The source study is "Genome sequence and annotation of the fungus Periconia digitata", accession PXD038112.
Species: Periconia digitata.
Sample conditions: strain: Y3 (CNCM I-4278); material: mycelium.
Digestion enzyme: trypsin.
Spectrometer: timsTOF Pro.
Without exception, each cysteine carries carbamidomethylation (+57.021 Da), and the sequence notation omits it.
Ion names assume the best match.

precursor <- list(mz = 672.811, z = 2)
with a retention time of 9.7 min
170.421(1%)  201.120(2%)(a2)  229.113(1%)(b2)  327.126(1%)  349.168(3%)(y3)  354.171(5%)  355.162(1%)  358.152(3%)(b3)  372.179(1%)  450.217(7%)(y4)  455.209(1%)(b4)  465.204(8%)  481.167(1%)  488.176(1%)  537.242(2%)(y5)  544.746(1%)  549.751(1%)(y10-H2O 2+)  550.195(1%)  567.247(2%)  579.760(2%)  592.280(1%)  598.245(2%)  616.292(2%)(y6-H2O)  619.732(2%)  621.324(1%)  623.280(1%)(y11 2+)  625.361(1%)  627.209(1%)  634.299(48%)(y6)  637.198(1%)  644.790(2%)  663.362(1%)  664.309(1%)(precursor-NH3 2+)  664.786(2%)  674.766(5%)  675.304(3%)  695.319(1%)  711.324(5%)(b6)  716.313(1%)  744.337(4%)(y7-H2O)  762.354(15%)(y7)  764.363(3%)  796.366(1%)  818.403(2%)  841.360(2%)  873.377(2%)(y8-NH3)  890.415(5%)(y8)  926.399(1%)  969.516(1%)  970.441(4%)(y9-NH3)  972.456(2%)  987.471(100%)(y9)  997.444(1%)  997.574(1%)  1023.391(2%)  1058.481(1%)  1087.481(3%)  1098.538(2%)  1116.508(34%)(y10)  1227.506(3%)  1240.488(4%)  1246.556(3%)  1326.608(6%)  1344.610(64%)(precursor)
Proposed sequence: VEEPQQPSTSDK
Match probability: 0.99
Modifications: none
Chemical formula: C55H89N15O24
Share of listed intensity explained: 77%
Precursor neutral mass: 1343.607 Da
Order not fixed by the main ion series: S10-K12